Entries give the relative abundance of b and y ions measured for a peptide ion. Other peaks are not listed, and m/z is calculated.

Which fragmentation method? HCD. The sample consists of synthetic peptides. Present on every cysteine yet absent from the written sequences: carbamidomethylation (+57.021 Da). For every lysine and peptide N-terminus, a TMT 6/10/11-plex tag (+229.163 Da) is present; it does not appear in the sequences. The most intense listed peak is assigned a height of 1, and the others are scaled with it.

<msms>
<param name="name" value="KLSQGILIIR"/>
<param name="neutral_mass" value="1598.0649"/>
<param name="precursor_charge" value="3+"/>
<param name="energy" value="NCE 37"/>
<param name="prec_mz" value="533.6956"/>
<m_z>175.119 288.203 294.218 350.760 394.276 401.287 458.305 486.816 514.371 543.358 587.428 599.900 627.455 656.442 684.477 712.984 812.535 899.567 972.624 1012.651 1085.708 1198.792</m_z>
<abundance>0.66 0.04 0.16 0.11 0.14 0.04 0.12 0.45 0.09 0.80 0.03 1.00 0.03 0.29 0.16 0.10 0.09 0.14 0.02 0.12 0.03 0.03</abundance>
<annotation>"y1" "y2" "b1++" "b2++" "b3++" "y3" "b4++" "b5++" "y4" "b6++" "b1" "b7++" "y5" "b8++" "y6" "b9++" "y7" "y8" "b5" "y9" "b6" "b7"</annotation>
</msms>

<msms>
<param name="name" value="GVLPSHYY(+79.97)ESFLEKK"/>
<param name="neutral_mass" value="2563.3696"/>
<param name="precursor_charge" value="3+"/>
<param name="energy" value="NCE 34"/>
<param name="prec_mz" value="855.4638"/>
<m_z>287.192 367.270 376.276 386.260 410.748 431.792 488.334 492.279 499.344 561.868 596.397 605.384 613.794 669.905 678.315 683.429 721.831 733.534 791.420 795.366 820.488 862.576 872.952 916.429 941.481 983.551 1033.524 1090.066 1122.729 1139.600 1209.761 1338.803 1355.623</m_z>
<abundance>0.12 0.41 0.34 0.58 0.24 0.16 0.19 0.14 1.00 0.12 0.04 0.24 0.19 0.06 0.16 0.14 0.09 0.12 0.09 0.04 0.14 0.12 0.21 0.02 0.08 0.02 0.35 0.08 0.03 0.01 0.04 0.02 0.01</abundance>
<annotation>"b1" "y2++" "y1" "b2" "b6++" "y3++" "y4++" "b7++" "b3" "y5++" "b4" "y6++" "b8++" "y7++" "b9++" "b5" "b10++" "y2" "y8++" "b11++" "b6" "y3" "y9++" "b13++" "y10++" "b7" "y12++" "y13++" "y5" "y14++" "y6" "y7" "b9"</annotation>
</msms>

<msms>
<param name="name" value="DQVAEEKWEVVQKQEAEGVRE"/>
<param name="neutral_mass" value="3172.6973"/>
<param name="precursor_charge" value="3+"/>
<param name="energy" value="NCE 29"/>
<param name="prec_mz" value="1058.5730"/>
<m_z>304.162 345.197 460.251 473.256 572.324 589.294 629.856 637.849 643.361 660.331 701.878 722.895 751.412 772.404 787.417 789.374 800.946 836.951 865.468 886.485 901.446 917.432 950.514 958.507 1129.143 1137.136 1193.173 1257.694 1258.704 1266.179 1274.690 1293.213 1301.698 1351.232 1357.734 1402.749 1415.261 1435.779 1444.784 1501.817 1600.886</m_z>
<abundance>0.14 0.92 1.00 0.36 0.38 0.09 0.31 0.17 0.19 0.59 0.19 0.21 0.16 0.35 0.73 0.15 0.36 0.50 0.08 0.34 0.29 0.21 0.15 0.12 0.19 0.31 0.14 0.33 0.28 0.09 0.14 0.10 0.27 0.11 0.26 0.15 0.26 0.09 0.13 0.40 0.14</abundance>
<annotation>"y2" "b1" "y4" "b2" "b3" "y5" "b7++" "y9++" "b4" "y6" "y10++" "b8++" "y11++" "b5" "b9++" "y7" "y12++" "b10++" "y13++" "b11++" "b6" "y8" "b12++" "y14++" "b13++" "y15++" "b14++" "b15++" "b7" "y17++" "y9" "b16++" "y18++" "y19++" "b17++" "y10" "y20++" "b19++" "b8" "y11" "y12"</annotation>
</msms>